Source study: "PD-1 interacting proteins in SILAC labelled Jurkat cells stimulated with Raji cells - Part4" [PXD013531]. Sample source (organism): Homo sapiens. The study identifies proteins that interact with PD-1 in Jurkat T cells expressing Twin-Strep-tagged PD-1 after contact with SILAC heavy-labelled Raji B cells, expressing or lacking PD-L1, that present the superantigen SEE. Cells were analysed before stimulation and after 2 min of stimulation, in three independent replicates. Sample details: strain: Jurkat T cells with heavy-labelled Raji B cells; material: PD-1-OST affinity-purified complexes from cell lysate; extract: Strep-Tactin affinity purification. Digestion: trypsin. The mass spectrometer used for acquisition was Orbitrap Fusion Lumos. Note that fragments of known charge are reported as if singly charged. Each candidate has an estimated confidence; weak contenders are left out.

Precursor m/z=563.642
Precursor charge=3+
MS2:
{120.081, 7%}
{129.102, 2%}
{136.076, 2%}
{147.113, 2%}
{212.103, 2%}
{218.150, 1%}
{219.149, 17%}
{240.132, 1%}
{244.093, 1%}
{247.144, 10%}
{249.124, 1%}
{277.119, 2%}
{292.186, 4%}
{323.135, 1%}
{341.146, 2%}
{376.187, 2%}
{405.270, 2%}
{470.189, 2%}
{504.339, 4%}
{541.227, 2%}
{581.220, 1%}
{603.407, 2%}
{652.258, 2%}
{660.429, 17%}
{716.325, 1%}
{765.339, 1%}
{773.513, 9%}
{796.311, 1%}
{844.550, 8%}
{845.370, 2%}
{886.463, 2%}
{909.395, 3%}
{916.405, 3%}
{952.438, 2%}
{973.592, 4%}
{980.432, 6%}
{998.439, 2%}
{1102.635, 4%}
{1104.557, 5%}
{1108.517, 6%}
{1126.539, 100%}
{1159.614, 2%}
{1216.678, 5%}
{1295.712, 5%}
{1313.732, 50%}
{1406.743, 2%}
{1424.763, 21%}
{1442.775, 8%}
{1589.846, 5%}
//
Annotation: 292.19 = y2, 405.27 = y3, 504.34 = y4, 603.41 = y5, 660.43 = y6, 773.51 = y7, 844.55 = y8, 973.59 = y9, 1102.64 = y10, 1216.68 = y11, 1313.73 = y12, 1442.78 = y13, 1589.85 = y14, 247.14 = b2, 376.19 = b3, 716.33 = b6, 845.37 = b7, 916.41 = b8, 1295.71 = y12-H2O, 1424.76 = y13-H2O, 219.15 = a2, 212.10 = int(PN), 244.09 = int(NE), 249.12 = int(FE-CO), 277.12 = int(FE), 323.14 = int(EPN-H2O), 341.15 = int(EPN), 470.19 = int(EPNE), 541.23 = int(PNEEA), 120.08 = imm F
Match: VFEPNEEALGVVLHK(+8.01)
Match confidence: high, 99%
Alternatives: none found
Modifications: a heavy SILAC label on K15; Theoretical neutral mass: 1687.9025 Da; Intensity explained: 58%; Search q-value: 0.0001; From protein: Mitochondrial import inner membrane translocase subunit TIM44 (TIMM44, O43615); Protein positions: 223-237; Species: Homo sapiens; Order not shown by the fragments: H14-K15